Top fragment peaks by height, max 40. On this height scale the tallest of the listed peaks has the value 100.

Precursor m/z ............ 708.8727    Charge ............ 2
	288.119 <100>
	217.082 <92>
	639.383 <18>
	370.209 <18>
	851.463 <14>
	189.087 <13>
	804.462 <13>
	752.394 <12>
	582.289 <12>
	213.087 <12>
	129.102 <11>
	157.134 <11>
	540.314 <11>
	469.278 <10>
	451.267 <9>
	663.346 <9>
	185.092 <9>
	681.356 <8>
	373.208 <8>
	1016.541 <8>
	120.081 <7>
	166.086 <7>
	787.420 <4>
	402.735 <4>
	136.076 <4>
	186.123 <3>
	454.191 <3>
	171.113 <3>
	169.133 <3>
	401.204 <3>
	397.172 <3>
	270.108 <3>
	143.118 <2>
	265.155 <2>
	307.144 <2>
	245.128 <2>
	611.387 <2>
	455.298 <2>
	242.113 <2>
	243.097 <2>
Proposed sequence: SEAIPDPSGKVAVF, probability 85%; alternatively something unlisted, probability 15%
Calculated mass: 1415.7296 Da
Precursor error: +0.8 ppm
Explained intensity: 75%
Neutral mass: 1415.731 Da
Termini: one end was not made by the enzyme
Peak labels: 288.119: b3 | 217.082: b2 | 370.209: int(PSGK) | 189.087: a2 | 804.462: y8 | 582.289: int(PDPSGK) | 213.087: int(PD) | 540.314: int(PSGKVA) | 469.278: int(PSGKV) | 185.092: int(PS) | 373.208: a4 | 1016.541: y10 | 120.081: imm(F) | 166.086: y1 | 402.735: y8++ | 186.123: int(GK) | 454.191: int(PDPSG) | 171.113: int(VA) | 401.204: b4 | 397.172: int(PDPS) | 270.108: b3-H2O | 143.118: int(VA-CO) | 265.155: y2 | 242.113: int(PSG)

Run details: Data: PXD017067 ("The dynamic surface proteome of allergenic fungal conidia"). Experimental condition: strain: CEA10; material: resting conidia. Enzymatic digestion was performed using trypsin. Measured on Q Exactive.